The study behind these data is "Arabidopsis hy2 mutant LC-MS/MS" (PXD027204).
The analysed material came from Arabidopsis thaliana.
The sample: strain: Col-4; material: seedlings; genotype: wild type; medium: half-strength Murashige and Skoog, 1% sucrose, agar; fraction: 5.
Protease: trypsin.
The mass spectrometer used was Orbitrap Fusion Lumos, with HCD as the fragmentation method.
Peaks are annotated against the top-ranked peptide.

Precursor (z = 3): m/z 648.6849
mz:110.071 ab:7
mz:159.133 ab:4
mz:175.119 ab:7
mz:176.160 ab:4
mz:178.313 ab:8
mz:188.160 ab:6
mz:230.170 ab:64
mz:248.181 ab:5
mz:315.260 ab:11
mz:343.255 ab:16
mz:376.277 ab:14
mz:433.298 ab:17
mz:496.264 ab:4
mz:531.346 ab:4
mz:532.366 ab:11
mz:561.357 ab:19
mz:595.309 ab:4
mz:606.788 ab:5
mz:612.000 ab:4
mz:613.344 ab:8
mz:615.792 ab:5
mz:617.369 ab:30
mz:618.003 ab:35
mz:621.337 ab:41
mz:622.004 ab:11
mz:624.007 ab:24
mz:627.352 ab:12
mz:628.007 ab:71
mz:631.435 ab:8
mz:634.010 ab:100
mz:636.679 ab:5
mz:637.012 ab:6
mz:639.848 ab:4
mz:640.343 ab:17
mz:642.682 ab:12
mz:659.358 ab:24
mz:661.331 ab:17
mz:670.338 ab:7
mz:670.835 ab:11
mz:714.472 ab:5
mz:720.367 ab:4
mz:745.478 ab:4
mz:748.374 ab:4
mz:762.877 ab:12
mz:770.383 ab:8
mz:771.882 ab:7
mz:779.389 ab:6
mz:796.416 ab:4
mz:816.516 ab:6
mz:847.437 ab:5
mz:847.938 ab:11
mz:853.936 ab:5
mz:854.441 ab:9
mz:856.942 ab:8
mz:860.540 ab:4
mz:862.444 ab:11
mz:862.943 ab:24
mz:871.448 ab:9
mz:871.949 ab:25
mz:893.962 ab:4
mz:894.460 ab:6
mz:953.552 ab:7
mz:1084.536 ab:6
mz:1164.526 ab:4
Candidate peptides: no peptide assigned
Measured neutral mass: 1943.033 Da